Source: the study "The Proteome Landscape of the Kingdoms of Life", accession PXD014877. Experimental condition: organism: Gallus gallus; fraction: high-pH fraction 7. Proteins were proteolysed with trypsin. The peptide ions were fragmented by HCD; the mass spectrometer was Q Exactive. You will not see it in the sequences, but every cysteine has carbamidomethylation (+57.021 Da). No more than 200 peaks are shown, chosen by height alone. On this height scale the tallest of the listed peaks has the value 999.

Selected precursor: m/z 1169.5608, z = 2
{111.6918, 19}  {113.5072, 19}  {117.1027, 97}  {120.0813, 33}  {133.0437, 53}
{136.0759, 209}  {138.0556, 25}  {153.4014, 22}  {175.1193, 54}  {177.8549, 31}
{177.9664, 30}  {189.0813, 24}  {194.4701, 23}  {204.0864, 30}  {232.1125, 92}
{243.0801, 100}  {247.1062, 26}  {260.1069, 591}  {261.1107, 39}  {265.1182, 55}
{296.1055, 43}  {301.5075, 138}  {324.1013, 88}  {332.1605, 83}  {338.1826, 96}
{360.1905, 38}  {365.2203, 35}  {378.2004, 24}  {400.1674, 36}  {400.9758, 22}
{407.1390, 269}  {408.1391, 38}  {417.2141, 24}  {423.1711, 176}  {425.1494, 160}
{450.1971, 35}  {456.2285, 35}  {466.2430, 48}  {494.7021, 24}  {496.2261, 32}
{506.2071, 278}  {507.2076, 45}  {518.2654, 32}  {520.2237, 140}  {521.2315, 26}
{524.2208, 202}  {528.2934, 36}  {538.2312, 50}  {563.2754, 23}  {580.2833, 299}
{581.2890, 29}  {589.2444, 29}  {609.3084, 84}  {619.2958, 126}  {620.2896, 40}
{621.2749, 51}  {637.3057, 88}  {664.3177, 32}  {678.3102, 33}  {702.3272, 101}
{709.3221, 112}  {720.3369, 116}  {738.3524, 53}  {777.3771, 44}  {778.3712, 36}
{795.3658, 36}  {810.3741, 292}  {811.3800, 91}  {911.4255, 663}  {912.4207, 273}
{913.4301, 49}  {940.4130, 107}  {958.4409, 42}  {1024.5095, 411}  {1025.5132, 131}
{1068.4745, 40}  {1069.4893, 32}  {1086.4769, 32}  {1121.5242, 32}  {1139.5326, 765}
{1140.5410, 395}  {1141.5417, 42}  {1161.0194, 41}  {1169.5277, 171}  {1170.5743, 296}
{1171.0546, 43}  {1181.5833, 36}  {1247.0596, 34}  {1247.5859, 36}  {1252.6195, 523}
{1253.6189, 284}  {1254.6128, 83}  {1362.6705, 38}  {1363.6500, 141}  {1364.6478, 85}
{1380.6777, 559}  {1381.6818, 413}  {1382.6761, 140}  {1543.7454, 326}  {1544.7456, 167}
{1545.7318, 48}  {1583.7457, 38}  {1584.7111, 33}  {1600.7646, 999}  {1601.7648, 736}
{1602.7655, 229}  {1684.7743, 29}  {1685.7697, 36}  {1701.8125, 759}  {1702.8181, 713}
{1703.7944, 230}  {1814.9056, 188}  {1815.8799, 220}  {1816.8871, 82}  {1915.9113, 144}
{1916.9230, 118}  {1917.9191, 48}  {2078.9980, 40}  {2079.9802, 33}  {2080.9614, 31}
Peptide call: VCYTLTGYQIDITTENQYR
Match probability: 0.90
PTMs: only the fixed ones; Elemental formula: C102H156N26O35S; Precursor mass error: +5.3 ppm; Bonds covered: 17 of 18; Protein match: Mitotic spindle assembly checkpoint protein MAD1 (MAD1L1, A0A8V0ZC99); Position in protein: 654-672; Organism: Gallus gallus; Neutral mass: 2337.107 Da; Order not fixed by the main ion series: V1-C2
Interpreted peaks: 1600.76 y13 | 1139.53 y9 | 1701.81 y14 | 1601.76 y13 13C | 1702.82 y14 13C | 911.43 y7 | 260.11 b2 | 1380.68 y11 | 1252.62 y10 | 1381.68 y11 13C | 1024.51 y8 | 1140.54 y9 13C | 1543.75 y12 | 580.28 y4 | 810.37 y6 | 1253.62 y10 13C | 506.21 b4-H2O | 912.42 y7 13C | 407.14 int. CYT-H2O | 1602.77 y13 13C2 | 136.08 Y immonium | 524.22 b4 | 1814.91 y15 | 423.17 b3 | 1544.75 y12 13C | 425.15 int. CYT | 1363.65 y11-NH3 | 1382.68 y11 13C2 | 1025.51 y8 13C | 619.30 b5-H2O | 720.34 b6-H2O | 709.32 y5 | 940.41 b8-H2O | 338.18 y2 | 232.11 a2 | 811.38 y6 13C | 324.10 int. CY | 637.31 b5 | 1364.65 y11-NH3 13C | 609.31 a5 | 1254.61 y10 13C2 | 265.12 int. YT | 175.12 y1 | 133.04 C(cam) immonium | 738.35 b6 | 538.23 int. CYTL | 913.43 y7 13C2 | 466.24 y3 | 507.21 b4-H2O 13C | 296.11 int. CY-CO | 958.44 b8 | 1141.54 y9 13C2 | 2079.00 y17 | 1068.47 b9-H2O | 261.11 b2 13C | 1362.67 y11-H2O | 1583.75 y13-NH3 | 360.19 int. YTL-H2O | 408.14 int. CYT-H2O 13C | 1685.77 y14-NH3 13C | 795.37 b7 | 1181.58 b10-H2O | 450.20 int. TGYQ | 1121.52 y9-H2O | 496.23 a4 | 1684.77 y14-NH3 | 581.29 y4 13C | 247.11 int. YT-H2O | 378.20 int. YTL